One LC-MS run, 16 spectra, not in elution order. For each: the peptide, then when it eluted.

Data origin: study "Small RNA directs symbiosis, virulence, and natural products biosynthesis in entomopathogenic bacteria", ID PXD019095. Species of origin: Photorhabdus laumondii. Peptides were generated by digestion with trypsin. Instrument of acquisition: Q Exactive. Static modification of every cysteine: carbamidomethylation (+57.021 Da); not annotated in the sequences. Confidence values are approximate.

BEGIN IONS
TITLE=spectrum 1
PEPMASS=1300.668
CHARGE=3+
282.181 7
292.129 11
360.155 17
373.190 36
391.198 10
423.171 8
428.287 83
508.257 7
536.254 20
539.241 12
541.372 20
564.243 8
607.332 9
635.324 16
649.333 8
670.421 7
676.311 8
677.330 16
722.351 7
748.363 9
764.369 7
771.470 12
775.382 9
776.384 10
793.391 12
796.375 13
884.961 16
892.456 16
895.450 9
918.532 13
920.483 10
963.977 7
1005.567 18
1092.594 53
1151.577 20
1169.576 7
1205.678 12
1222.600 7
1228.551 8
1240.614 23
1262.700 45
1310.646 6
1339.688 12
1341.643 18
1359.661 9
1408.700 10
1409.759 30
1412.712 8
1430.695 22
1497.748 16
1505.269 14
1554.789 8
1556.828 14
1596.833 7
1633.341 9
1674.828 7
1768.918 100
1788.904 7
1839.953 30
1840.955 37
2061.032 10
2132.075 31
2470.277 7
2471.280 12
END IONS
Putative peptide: LMQYVSAVGAMAHAPFLSSVAPDFFGISSFTELPAIK
Probability correct: 99%
Other candidates: none in contention
Peak assignments:
- 282.181: internal LPA
- 292.129: internal QY
- 360.155: internal PDF
- 373.190: b3
- 391.198: internal QYV
- 423.171: internal MQY
- 428.287: y4
- 508.257: a4
- 536.254: b4
- 541.372: y5
- 564.243: internal PDFFG
- 607.332: a5
- 635.324: b5
- 670.421: y6
- 677.330: internal PDFFGI
- 722.351: b6
- 764.369: b15++
- 771.470: y7
- 775.382: b7-H2O
- 793.391: b7
- 884.961: y16++
- 892.456: b8
- 918.532: y8
- 920.483: y17++
- 1005.567: y9
- 1092.594: y10
- 1205.678: y11
- 1222.600: b12
- 1262.700: y12
- 1310.646: b25-H2O++
- 1339.688: y25++
- 1341.643: b13-H2O
- 1359.661: b13
- 1409.759: y13
- 1430.695: b14
- 1556.828: y14
- 1633.341: y32++
- 1674.828: b16
- 1768.918: y16
- 1839.953: y17
- 1840.955: y17 isotope
- 2061.032: b20
- 2132.075: b21
- 2470.277: y23
- 2471.280: y23 isotope
Eluted at 84.0 min

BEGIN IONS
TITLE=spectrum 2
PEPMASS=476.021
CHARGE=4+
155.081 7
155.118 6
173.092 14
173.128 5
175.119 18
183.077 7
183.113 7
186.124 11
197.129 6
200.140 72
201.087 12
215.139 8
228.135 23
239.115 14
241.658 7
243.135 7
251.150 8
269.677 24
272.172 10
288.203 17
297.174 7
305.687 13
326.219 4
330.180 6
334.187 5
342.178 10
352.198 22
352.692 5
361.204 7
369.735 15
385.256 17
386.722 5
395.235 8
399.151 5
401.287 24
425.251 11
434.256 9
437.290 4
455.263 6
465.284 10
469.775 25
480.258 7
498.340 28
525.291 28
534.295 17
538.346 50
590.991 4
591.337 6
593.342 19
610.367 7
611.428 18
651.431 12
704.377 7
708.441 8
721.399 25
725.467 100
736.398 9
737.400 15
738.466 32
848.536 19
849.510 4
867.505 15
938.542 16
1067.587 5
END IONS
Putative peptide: LTHLQQLEAESIHIIR
Probability correct: 99%
Other candidates: none in contention
Peak assignments:
- 173.092: internal EA-CO
- 175.119: y1
- 183.077: internal EA-H2O
- 197.129: b2-H2O
- 201.087: internal EA
- 215.139: b2
- 239.115: internal TH
- 243.135: internal LE
- 251.150: internal HL
- 269.677: y4++
- 288.203: y2
- 297.174: b5++
- 326.219: y5++
- 334.187: b3-H2O
- 352.198: b3
- 352.692: b6-NH3++
- 361.204: b6++
- 369.735: y6++
- 401.287: y3
- 425.251: y7-H2O++
- 434.256: y7++
- 437.290: a4
- 465.284: b4
- 469.775: y8++
- 480.258: internal THLQ
- 525.291: y9-H2O++
- 534.295: y9++
- 538.346: y4
- 593.342: b5
- 651.431: y5
- 704.377: b6-NH3
- 721.399: b6
- 738.466: y6
- 867.505: y7
- 938.542: y8
- 1067.587: y9
Eluted at 46.1 min

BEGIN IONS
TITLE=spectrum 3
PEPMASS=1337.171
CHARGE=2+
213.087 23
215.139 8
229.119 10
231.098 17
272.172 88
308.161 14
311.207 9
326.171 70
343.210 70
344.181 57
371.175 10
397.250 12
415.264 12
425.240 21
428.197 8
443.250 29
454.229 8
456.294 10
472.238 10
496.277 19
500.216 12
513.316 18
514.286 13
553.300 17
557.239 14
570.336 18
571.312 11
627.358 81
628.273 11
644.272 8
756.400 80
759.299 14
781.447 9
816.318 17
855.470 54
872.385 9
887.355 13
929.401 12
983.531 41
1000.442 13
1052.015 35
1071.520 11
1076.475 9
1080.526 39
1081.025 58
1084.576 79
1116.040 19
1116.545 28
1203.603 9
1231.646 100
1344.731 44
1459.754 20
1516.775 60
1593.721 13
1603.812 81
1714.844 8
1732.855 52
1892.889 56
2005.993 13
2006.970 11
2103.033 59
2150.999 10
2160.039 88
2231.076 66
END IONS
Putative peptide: ETLVAGPLCESGDIFTQVEGGGIAPR
Probability correct: 99%
Other candidates: none in contention
Peak assignments:
- 213.087: b2-H2O
- 215.139: internal TL
- 229.119: internal DI
- 231.098: b2
- 272.172: y2
- 326.171: b3-H2O
- 343.210: y3
- 344.181: b3
- 371.175: internal PLC
- 425.240: b4-H2O
- 428.197: internal GPLC
- 443.250: b4
- 456.294: y4
- 496.277: b5-H2O
- 500.216: internal PLCE
- 513.316: y5
- 514.286: b5
- 553.300: b6-H2O
- 570.336: y6
- 571.312: b6
- 627.358: y7
- 644.272: internal PLCESG
- 756.400: y8
- 781.447: b8
- 855.470: y9
- 983.531: y10
- 1052.015: y20++
- 1071.520: y21-H2O++
- 1080.526: y21++
- 1081.025: y21++ isotope
- 1084.576: y11
- 1116.040: y22++
- 1116.545: y22++ isotope
- 1231.646: y12
- 1344.731: y13
- 1459.754: y14
- 1516.775: y15
- 1603.812: y16
- 1714.844: y17-H2O
- 1732.855: y17
- 1892.889: y18
- 2103.033: y20
- 2160.039: y21
- 2231.076: y22
Eluted at 67.3 min

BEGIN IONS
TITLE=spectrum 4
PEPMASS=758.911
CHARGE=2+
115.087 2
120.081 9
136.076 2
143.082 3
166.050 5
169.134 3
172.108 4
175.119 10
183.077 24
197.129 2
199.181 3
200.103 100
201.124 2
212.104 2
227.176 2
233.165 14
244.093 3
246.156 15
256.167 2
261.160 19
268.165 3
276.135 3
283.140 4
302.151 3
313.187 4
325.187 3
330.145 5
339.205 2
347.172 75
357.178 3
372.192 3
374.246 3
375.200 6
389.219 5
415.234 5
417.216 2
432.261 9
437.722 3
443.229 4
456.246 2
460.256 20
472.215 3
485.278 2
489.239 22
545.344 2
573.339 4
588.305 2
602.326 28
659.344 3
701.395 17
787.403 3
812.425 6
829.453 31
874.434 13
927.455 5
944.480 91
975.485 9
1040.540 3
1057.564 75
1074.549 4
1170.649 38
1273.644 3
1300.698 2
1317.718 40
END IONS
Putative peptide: AQFLIDQVLNEAR
Probability correct: 99%
Other candidates: none in contention
Peak assignments:
- 120.081: immonium F
- 172.108: a2
- 175.119: y1
- 183.077: b2-NH3
- 199.181: internal LI-CO
- 200.103: b2
- 227.176: internal LI
- 233.165: internal FL-CO
- 244.093: internal DQ
- 246.156: y2
- 261.160: internal FL
- 276.135: internal QF
- 330.145: b3-NH3
- 347.172: b3
- 357.178: internal IDQ
- 374.246: internal FLI
- 375.200: y3
- 389.219: internal QFL
- 415.234: y7++
- 432.261: a4
- 443.229: b4-NH3
- 456.246: internal IDQV
- 460.256: b4
- 472.215: y4-NH3
- 489.239: y4
- 545.344: a5
- 573.339: b5
- 602.326: y5
- 701.395: y6
- 812.425: y7-NH3
- 829.453: y7
- 927.455: y8-NH3
- 944.480: y8
- 1040.540: y9-NH3
- 1057.564: y9
- 1170.649: y10
- 1300.698: y11-NH3
- 1317.718: y11
Looks chimeric with: AALSAPVYEVAQVTPLQEMEK, charge 3, m/z 758.73; its peaks: b2 143.082, b3 256.167, y7 874.434, y8 975.485, y9 1074.549, y11 1273.644
Eluted at 63.0 min

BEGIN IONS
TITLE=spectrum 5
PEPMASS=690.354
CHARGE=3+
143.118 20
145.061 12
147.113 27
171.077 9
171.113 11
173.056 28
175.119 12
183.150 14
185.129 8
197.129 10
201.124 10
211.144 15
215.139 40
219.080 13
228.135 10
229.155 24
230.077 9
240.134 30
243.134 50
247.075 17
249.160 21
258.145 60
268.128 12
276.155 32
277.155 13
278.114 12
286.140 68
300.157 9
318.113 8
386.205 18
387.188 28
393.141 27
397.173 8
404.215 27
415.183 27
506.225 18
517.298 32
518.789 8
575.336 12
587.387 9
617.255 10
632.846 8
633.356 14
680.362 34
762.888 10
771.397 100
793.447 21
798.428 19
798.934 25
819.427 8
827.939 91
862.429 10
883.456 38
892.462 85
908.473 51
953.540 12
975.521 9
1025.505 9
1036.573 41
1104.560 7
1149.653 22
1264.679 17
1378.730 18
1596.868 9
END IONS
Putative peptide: DGLELYNDLKDLYLQEK
Probability correct: 99%
Other candidates: none in contention
Peak assignments:
- 143.118: internal GL-CO
- 145.061: a2
- 147.113: y1
- 171.113: internal GL
- 173.056: b2
- 215.139: internal LE-CO
- 230.077: internal ND
- 243.134: internal LE
- 249.160: internal LY-CO
- 258.145: a3
- 268.128: b3-H2O
- 276.155: y2
- 277.155: internal LY
- 278.114: internal YN
- 286.140: b3
- 300.157: internal GLE
- 386.205: y3-H2O
- 387.188: y3-NH3
- 393.141: internal YND
- 397.173: b4-H2O
- 404.215: y3
- 415.183: b4
- 506.225: internal LYND
- 517.298: y4
- 518.789: y8++
- 575.336: y9++
- 632.846: y10++
- 680.362: y5
- 762.888: y12-NH3++
- 771.397: y12++
- 793.447: y6
- 819.427: y13-NH3++
- 827.939: y13++
- 883.456: y14-H2O++
- 892.462: y14++
- 908.473: y7
- 1036.573: y8
- 1149.653: y9
- 1264.679: y10
- 1378.730: y11
Eluted at 68.0 min

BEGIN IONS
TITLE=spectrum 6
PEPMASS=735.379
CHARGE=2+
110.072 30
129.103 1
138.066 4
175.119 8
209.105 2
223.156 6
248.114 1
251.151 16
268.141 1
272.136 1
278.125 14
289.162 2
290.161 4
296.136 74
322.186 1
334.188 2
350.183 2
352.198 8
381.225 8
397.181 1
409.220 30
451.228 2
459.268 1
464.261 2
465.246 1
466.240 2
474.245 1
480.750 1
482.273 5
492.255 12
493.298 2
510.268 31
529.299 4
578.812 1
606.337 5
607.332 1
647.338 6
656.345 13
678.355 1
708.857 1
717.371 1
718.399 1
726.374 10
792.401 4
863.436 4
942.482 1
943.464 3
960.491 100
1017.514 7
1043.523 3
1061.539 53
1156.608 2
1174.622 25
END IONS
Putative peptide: SAHLTPAGEFAVNR
Probability correct: 99%
Other candidates: none in contention
Peak assignments:
- 110.072: immonium H
- 175.119: y1
- 209.105: internal AH
- 223.156: internal HL-CO
- 251.151: internal HL
- 268.141: a3
- 272.136: y2-NH3
- 278.125: b3-H2O
- 289.162: y2
- 296.136: b3
- 322.186: internal AHL
- 334.188: internal HLT-H2O
- 352.198: internal HLT
- 381.225: a4
- 409.220: b4
- 459.268: y4
- 480.750: y9++
- 482.273: a5
- 492.255: b5-H2O
- 510.268: b5
- 578.812: y11-H2O++
- 606.337: y5
- 607.332: y5 isotope
- 647.338: y12-H2O++
- 656.345: y12++
- 678.355: b7
- 717.371: b8-H2O
- 726.374: parent-H2O++
- 792.401: y7
- 863.436: y8
- 942.482: y9-H2O
- 943.464: y9-NH3
- 960.491: y9
- 1043.523: y10-H2O
- 1061.539: y10
- 1156.608: y11-H2O
- 1174.622: y11
Eluted at 26.7 min

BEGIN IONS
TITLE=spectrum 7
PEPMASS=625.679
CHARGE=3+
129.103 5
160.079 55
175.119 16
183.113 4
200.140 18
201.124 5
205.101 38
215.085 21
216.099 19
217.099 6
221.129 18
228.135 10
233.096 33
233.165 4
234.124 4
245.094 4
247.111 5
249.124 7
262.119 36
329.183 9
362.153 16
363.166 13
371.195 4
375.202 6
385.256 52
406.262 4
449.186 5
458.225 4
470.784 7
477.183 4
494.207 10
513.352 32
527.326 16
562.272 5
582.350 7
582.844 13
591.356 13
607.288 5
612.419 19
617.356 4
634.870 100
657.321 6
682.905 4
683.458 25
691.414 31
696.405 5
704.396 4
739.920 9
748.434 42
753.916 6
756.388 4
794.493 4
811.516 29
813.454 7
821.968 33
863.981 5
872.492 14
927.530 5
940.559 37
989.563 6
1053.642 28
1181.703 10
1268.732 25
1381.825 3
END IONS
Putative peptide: MTFNISQLEQAVKPLR
Probability correct: 99%
Other candidates: none in contention
Peak assignments:
- 175.119: y1
- 183.113: internal IS-H2O
- 200.140: internal NI-CO
- 201.124: internal IS
- 205.101: a2
- 215.085: b2-H2O
- 216.099: internal SQ
- 217.099: internal SQ isotope
- 221.129: internal TF-CO
- 228.135: internal NI
- 233.096: b2
- 234.124: internal FN-CO
- 249.124: internal TF
- 262.119: internal FN
- 329.183: internal ISQ
- 362.153: b3-H2O
- 363.166: internal TFN
- 371.195: internal QLE
- 375.202: internal FNI
- 385.256: y3
- 406.262: y7++
- 458.225: internal SQLE
- 470.784: y8++
- 477.183: b4-NH3
- 494.207: b4
- 513.352: y4
- 527.326: y9++
- 582.350: y10-H2O++
- 582.844: y10-NH3++
- 591.356: y10++
- 607.288: b5
- 612.419: y5
- 634.870: y11++
- 682.905: y12-NH3++
- 683.458: y6
- 691.414: y12++
- 739.920: y13-NH3++
- 748.434: y13++
- 794.493: y7-NH3
- 811.516: y7
- 813.454: y14-NH3++
- 821.968: y14++
- 863.981: y15-NH3++
- 872.492: y15++
- 940.559: y8
- 1053.642: y9
- 1181.703: y10
- 1268.732: y11
- 1381.825: y12
Eluted at 63.3 min

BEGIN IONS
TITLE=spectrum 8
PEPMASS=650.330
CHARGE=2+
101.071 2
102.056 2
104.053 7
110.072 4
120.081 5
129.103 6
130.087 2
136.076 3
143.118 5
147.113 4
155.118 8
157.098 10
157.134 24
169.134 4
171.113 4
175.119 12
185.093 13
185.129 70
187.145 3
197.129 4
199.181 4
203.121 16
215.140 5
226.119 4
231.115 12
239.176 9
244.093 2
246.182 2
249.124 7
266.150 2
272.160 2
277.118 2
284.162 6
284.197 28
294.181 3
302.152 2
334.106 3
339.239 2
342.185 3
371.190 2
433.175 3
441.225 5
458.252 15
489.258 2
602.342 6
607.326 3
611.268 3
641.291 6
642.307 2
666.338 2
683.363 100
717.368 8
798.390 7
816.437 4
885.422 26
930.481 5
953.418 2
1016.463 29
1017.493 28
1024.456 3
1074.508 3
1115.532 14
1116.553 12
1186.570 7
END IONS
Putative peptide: IAVMSDPQPWR
Probability correct: 99%
Other candidates: none in contention
Peak assignments:
- 101.071: immonium Q
- 104.053: immonium M
- 143.118: internal AV-CO
- 157.134: a2
- 171.113: internal AV
- 175.119: y1
- 185.129: b2
- 203.121: internal VM-CO
- 226.119: internal PQ
- 231.115: internal VM
- 284.197: b3
- 302.152: internal AVM
- 334.106: internal MSD
- 342.185: y5++
- 433.175: internal VMSD
- 441.225: y3-NH3
- 458.252: y3
- 666.338: y5-NH3
- 683.363: y5
- 798.390: y6
- 885.422: y7
- 1016.463: y8
- 1115.532: y9
- 1116.553: y9 isotope
- 1186.570: y10
Eluted at 39.4 min

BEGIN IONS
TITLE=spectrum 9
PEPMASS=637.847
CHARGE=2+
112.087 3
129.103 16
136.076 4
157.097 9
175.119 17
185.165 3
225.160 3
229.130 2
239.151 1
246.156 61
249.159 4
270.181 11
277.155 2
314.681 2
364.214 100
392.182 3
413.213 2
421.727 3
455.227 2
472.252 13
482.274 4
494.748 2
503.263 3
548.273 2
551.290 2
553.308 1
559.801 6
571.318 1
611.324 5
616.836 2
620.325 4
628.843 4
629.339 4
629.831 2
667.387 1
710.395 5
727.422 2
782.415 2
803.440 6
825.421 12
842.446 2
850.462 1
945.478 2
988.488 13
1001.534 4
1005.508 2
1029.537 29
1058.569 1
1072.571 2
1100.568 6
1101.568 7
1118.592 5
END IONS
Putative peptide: GVLYDVRPEAR
Probability correct: 99%
Other candidates: none in contention
Peak assignments:
- 112.087: immonium R-NH3
- 129.103: a2
- 136.076: immonium Y
- 157.097: b2
- 175.119: y1
- 229.130: y2-NH3
- 246.156: y2
- 249.159: internal LY-CO
- 270.181: b3
- 277.155: internal LY
- 314.681: y5++
- 364.214: y6++
- 392.182: internal LYD
- 413.213: y7-NH3++
- 421.727: y7++
- 455.227: y4-NH3
- 472.252: y4
- 482.274: internal VRPE
- 494.748: y8-NH3++
- 503.263: y8++
- 548.273: b5
- 551.290: y9-NH3++
- 559.801: y9++
- 611.324: y5-NH3
- 628.843: parent-H2O++
- 629.339: parent-NH3++
- 629.831: parent-NH3++ isotope
- 710.395: y6-NH3
- 727.422: y6
- 803.440: b7
- 825.421: y7-NH3
- 842.446: y7
- 988.488: y8-NH3
- 1001.534: a9
- 1005.508: y8
- 1029.537: b9
- 1072.571: a10
- 1100.568: b10
- 1101.568: y9-NH3
- 1118.592: y9
Eluted at 25.0 min

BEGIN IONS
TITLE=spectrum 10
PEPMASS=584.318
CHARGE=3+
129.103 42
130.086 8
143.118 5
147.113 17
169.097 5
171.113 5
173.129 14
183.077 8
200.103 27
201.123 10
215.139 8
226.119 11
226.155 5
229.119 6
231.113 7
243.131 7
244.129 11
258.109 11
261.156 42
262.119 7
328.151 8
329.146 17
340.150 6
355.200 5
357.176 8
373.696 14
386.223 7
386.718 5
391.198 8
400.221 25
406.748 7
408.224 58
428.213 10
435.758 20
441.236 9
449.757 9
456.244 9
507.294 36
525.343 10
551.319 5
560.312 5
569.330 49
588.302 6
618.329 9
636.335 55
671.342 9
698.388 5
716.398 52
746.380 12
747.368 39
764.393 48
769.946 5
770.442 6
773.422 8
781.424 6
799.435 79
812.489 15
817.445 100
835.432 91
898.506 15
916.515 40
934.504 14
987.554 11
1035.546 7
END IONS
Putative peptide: KPETLFTVAQEVFNK
Probability correct: 99%
Other candidates: none in contention
Peak assignments:
- 129.103: y1-H2O
- 130.086: y1-NH3
- 143.118: internal VA-CO
- 147.113: y1
- 169.097: b3-H2O++
- 171.113: internal VA
- 173.129: internal TV-CO
- 200.103: internal AQ
- 201.123: internal TV
- 215.139: internal TL
- 226.155: b2
- 229.119: internal EV
- 244.129: y2-NH3
- 258.109: internal QE
- 261.156: y2
- 262.119: internal FN
- 328.151: internal PET
- 329.146: internal AQE
- 355.200: b3
- 357.176: internal QEV
- 373.696: y6-H2O++
- 391.198: y3-NH3
- 400.221: b7-H2O++
- 408.224: y3
- 428.213: internal VAQE
- 441.236: internal PETL
- 449.757: b8-H2O++
- 456.244: b4
- 507.294: y4
- 551.319: b5-H2O
- 569.330: b5
- 588.302: internal PETLF
- 618.329: y5-H2O
- 636.335: y5
- 698.388: b6-H2O
- 716.398: b6
- 746.380: y6-H2O
- 747.368: y6-NH3
- 764.393: y6
- 799.435: b7-H2O
- 817.445: b7
- 835.432: y7
- 898.506: b8-H2O
- 916.515: b8
- 934.504: y8
- 987.554: b9
- 1035.546: y9
Eluted at 62.9 min

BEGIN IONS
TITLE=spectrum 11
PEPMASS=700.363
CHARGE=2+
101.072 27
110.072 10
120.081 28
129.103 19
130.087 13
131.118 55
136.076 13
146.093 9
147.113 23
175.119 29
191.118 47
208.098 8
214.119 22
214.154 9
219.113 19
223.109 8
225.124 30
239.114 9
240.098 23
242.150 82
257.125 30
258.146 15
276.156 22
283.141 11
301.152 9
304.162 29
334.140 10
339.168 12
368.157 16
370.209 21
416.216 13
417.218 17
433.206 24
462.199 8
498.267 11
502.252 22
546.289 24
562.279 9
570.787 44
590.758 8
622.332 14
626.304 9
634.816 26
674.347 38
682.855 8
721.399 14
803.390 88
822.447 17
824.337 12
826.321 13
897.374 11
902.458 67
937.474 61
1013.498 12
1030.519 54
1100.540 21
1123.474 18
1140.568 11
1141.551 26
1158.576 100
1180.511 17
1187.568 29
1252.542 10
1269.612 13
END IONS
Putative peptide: LQQQVEQLEER
Probability correct: 99%
Other candidates: none in contention
Peak assignments:
- 101.072: immonium Q
- 175.119: y1
- 214.154: a2
- 225.124: b2-NH3
- 242.150: b2
- 257.125: internal QQ
- 304.162: y2
- 370.209: b3
- 433.206: y3
- 498.267: b4
- 546.289: y4
- 570.787: y9-H2O++
- 634.816: y10-H2O++
- 674.347: y5
- 803.390: y6
- 902.458: y7
- 1013.498: y8-NH3
- 1030.519: y8
- 1140.568: y9-H2O
- 1141.551: y9-NH3
- 1158.576: y9
- 1269.612: y10-NH3
Eluted at 23.5 min

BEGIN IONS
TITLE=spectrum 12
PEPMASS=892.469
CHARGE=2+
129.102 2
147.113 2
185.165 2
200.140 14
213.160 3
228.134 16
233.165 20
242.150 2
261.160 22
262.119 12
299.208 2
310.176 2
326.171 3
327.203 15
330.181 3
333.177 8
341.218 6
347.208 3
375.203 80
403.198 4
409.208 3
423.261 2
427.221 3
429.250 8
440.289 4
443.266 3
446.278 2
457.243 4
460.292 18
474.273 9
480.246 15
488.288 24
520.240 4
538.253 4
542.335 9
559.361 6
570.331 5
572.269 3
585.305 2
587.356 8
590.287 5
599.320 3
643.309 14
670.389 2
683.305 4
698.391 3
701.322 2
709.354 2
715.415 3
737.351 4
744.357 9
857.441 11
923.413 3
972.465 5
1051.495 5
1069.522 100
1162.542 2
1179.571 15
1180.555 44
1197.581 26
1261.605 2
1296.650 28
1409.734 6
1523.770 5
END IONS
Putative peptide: LFNLVQPDLTYFGEK
Probability correct: 99%
Other candidates: none in contention
Peak assignments:
- 129.102: y1-H2O
- 147.113: y1
- 185.165: internal LV-CO
- 200.140: internal NL-CO
- 213.160: internal LV
- 228.134: internal NL
- 233.165: a2
- 261.160: b2
- 262.119: internal FN
- 326.171: internal PDL
- 327.203: internal NLV
- 333.177: y3
- 341.218: internal LVQ
- 347.208: a3
- 375.203: b3
- 427.221: internal PDLT
- 460.292: a4
- 474.273: internal FNLV
- 480.246: y4
- 488.288: b4
- 559.361: a5
- 570.331: b5-NH3
- 587.356: b5
- 590.287: y10-H2O++
- 643.309: y5
- 698.391: b6-NH3
- 715.415: b6
- 737.351: internal PDLTYF
- 744.357: y6
- 857.441: y7
- 972.465: y8
- 1069.522: y9
- 1179.571: y10-H2O
- 1180.555: y10-NH3
- 1197.581: y10
- 1296.650: y11
- 1409.734: y12
- 1523.770: y13
Eluted at 68.7 min

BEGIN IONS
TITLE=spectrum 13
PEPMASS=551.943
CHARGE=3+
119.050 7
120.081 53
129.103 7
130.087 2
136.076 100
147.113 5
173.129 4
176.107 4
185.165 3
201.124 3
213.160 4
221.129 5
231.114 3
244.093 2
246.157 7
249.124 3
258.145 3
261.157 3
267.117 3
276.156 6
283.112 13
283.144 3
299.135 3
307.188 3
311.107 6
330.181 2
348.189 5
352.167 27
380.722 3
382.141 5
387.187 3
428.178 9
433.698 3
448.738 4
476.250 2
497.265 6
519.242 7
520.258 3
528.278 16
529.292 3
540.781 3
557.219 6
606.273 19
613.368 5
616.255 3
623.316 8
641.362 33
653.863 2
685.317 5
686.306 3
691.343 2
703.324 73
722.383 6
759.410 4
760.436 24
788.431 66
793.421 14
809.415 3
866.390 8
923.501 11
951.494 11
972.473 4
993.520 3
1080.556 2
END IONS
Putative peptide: IREELFYPSNEEK
Probability correct: 99%
Other candidates: none in contention
Peak assignments:
- 120.081: immonium F
- 129.103: y1-H2O
- 130.087: y1-NH3
- 136.076: immonium Y
- 147.113: y1
- 244.093: internal NE
- 258.145: y2-H2O
- 261.157: internal LF
- 276.156: y2
- 299.135: internal PSN
- 352.167: y6++
- 387.187: y3-H2O
- 428.178: internal PSNE
- 433.698: y7++
- 476.250: b7++
- 519.242: y4
- 528.278: b4
- 557.219: internal PSNEE
- 606.273: y5
- 613.368: a5
- 641.362: b5
- 685.317: y6-H2O
- 686.306: y6-NH3
- 703.324: y6
- 760.436: a6
- 788.431: b6
- 866.390: y7
- 923.501: a7
- 951.494: b7
Eluted at 29.7 min

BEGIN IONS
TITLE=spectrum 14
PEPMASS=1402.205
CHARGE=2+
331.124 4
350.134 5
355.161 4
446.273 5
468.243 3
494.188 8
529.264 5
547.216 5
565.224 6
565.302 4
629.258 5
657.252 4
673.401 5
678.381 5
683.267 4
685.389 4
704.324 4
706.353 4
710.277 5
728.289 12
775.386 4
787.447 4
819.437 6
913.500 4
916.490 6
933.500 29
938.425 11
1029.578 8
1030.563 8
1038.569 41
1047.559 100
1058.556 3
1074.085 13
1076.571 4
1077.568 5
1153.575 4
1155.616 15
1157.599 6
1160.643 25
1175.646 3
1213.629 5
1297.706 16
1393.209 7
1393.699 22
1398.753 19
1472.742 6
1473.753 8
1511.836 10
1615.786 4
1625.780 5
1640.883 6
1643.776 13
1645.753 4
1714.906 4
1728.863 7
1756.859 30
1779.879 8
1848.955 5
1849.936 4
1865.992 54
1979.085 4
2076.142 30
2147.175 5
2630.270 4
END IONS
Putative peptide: YSQDYAPLPQEITHLPYNNLSAIR
Probability correct: 99%
Other candidates: none in contention
Peak assignments:
- 331.124: internal SQD
- 350.134: internal DYA
- 355.161: internal PQE
- 446.273: y4
- 468.243: internal LPQE
- 494.188: b4
- 565.302: internal PLPQE
- 629.258: a5
- 657.252: b5
- 673.401: y6
- 678.381: internal PLPQEI
- 706.353: internal PQEITH
- 710.277: b6-H2O
- 728.289: b6
- 787.447: y7
- 933.500: y16++
- 938.425: b8
- 1038.569: y18++
- 1047.559: y9
- 1074.085: y19++
- 1155.616: y20++
- 1160.643: y10
- 1297.706: y11
- 1393.209: parent-H2O++
- 1393.699: parent-NH3++
- 1398.753: y12
- 1511.836: y13
- 1615.786: a14
- 1625.780: b14-H2O
- 1640.883: y14
- 1643.776: b14
- 1728.863: a15
- 1756.859: b15
- 1848.955: y16-NH3
- 1849.936: y16-NH3 isotope
- 1865.992: y16
- 1979.085: y17
- 2076.142: y18
- 2147.175: y19
Eluted at 60.5 min

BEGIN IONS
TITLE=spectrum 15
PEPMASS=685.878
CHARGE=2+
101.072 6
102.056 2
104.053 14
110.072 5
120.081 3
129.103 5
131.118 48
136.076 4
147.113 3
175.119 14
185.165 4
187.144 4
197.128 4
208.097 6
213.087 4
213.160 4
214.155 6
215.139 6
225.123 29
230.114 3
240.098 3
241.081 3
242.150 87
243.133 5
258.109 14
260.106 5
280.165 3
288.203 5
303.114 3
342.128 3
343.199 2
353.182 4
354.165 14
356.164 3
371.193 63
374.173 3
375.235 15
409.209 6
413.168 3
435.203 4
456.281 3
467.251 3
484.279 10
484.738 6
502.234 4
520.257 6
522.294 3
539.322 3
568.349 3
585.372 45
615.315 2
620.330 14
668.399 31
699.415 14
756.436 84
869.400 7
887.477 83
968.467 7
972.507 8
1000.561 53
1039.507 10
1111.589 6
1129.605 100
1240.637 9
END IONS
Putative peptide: LQELMGNPISLR
Probability correct: 99%
Other candidates: none in contention
Peak assignments:
- 101.072: immonium Q
- 102.056: immonium E
- 104.053: immonium M
- 175.119: y1
- 214.155: a2
- 215.139: internal EL-CO
- 225.123: b2-NH3
- 230.114: internal QE-CO
- 240.098: internal QE-H2O
- 242.150: b2
- 243.133: internal EL
- 258.109: internal QE
- 288.203: y2
- 303.114: internal MGN
- 343.199: a3
- 353.182: b3-H2O
- 354.165: b3-NH3
- 356.164: internal ELM-H2O
- 371.193: b3
- 374.173: internal ELM
- 375.235: y3
- 456.281: a4
- 467.251: b4-NH3
- 484.279: b4
- 502.234: internal QELM
- 568.349: y5-NH3
- 585.372: y5
- 615.315: b5
- 620.330: y11-H2O++
- 699.415: y6
- 756.436: y7
- 887.477: y8
- 1000.561: y9
- 1111.589: y10-H2O
- 1129.605: y10
- 1240.637: y11-NH3
Eluted at 48.1 min

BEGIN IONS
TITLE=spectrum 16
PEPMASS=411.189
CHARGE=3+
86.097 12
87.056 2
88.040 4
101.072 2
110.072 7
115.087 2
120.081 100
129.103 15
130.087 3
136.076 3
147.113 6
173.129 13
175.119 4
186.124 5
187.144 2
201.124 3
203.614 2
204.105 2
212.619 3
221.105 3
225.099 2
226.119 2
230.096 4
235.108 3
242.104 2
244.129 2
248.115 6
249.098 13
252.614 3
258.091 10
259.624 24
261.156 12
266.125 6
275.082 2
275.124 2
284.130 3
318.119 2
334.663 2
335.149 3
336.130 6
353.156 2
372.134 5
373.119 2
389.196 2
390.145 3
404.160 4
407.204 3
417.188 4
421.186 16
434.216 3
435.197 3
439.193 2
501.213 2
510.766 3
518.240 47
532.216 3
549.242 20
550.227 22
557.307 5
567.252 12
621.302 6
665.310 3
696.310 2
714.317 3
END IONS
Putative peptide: QHSVDFPCNK
Probability correct: 99%
Other candidates: none in contention
Peak assignments:
- 87.056: immonium N
- 88.040: immonium D
- 101.072: a1
- 110.072: immonium H
- 120.081: immonium F
- 129.103: y1-H2O
- 130.087: y1-NH3
- 147.113: y1
- 225.099: internal HS
- 230.096: internal PC-CO
- 244.129: y2-NH3
- 248.115: b2-H2O
- 249.098: b2-NH3
- 258.091: internal PC
- 259.624: y4++
- 261.156: y2
- 266.125: b2
- 275.082: internal CN
- 275.124: b5-H2O++
- 284.130: b5++
- 335.149: b3-H2O
- 336.130: b3-NH3
- 353.156: b3
- 372.134: internal PCN
- 404.160: y3-NH3
- 421.186: y3
- 434.216: b4-H2O
- 435.197: b4-NH3
- 439.193: internal HSVD
- 501.213: y4-NH3
- 518.240: y4
- 549.242: b5-H2O
- 550.227: b5-NH3
- 567.252: b5
- 665.310: y5
- 696.310: b6-H2O
- 714.317: b6
Eluted at 16.6 min